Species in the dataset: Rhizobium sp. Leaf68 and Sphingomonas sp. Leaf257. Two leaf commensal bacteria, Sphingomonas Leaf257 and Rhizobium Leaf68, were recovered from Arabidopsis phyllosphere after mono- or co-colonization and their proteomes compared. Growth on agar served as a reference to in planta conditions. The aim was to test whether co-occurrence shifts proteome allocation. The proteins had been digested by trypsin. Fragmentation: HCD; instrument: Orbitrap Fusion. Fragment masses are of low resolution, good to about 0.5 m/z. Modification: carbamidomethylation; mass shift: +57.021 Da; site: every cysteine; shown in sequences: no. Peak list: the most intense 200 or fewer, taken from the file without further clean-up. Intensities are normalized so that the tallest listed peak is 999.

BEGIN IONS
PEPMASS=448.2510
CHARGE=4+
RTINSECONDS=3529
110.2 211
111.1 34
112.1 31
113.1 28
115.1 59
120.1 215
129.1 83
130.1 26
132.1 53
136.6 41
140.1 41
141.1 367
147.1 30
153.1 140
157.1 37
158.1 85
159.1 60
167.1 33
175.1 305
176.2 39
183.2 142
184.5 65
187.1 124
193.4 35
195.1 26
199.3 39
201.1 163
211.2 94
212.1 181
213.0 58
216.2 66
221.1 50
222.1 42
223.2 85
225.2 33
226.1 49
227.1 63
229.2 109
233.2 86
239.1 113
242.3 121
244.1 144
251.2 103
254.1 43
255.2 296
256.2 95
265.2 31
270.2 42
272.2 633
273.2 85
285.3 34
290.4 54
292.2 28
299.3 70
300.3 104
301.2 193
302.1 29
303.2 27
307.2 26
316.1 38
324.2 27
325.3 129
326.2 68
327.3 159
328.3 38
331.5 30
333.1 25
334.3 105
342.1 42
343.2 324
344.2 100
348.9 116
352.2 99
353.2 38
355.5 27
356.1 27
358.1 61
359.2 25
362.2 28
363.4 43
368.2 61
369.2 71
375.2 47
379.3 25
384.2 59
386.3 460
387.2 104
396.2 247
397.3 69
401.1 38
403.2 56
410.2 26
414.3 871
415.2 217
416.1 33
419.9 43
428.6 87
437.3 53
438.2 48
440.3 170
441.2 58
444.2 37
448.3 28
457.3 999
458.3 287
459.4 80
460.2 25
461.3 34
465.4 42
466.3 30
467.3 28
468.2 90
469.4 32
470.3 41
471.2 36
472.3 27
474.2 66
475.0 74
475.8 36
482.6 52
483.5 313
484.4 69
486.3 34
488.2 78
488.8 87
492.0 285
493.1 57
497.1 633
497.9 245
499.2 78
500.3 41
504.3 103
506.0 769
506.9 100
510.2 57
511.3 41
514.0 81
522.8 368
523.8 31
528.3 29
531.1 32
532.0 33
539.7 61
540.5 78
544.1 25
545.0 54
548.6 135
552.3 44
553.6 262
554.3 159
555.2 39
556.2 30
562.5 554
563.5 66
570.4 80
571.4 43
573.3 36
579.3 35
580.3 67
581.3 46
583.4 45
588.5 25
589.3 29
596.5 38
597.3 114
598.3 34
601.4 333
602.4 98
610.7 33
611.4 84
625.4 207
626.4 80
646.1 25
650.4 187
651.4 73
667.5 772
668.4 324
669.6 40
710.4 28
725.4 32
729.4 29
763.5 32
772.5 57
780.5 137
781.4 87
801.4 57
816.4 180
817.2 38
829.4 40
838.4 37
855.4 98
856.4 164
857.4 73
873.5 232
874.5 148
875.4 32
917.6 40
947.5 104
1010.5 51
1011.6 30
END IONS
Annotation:
immonium H	110.2
immonium F	120.1
a1	129.1
y1-NH3	158.1
y1	175.1
y4²⁺	229.2
a2	242.3
y2-NH3	255.2
b2	270.2
y2	272.2
y3-H2O	325.3
b3	327.3
y3	343.2
b4-H2O	396.2
b4	414.3
b4 M+1	415.2
y4-NH3	440.3
y4-NH3 M+1	441.2
y4	457.3
y4 M+1	458.3
b13³⁺	483.5
b9²⁺	506.0
b10²⁺	562.5
y5	570.4
a6	597.3
b6	625.4
b6 M+1	626.4
y6	667.5
y6 M+1	668.4
b7	772.5
y7	780.5
y7 M+1	781.4
b8-H2O	855.4
b8	873.5
b8 M+1	874.5
y8	917.6
b9	1010.5
b9 M+1	1011.6
Candidate: RLGSPNFTHLPINAPR
Confidence: 99%
Modified residues: none
Calculated mass: 1788.9747 Da
Error: +0.1 ppm
Matched intensity: 44%
Bonds covered: 13 of 15
Precursor neutral mass: 1788.975 Da
Order not shown by the fragments: R1-L2, P5-N6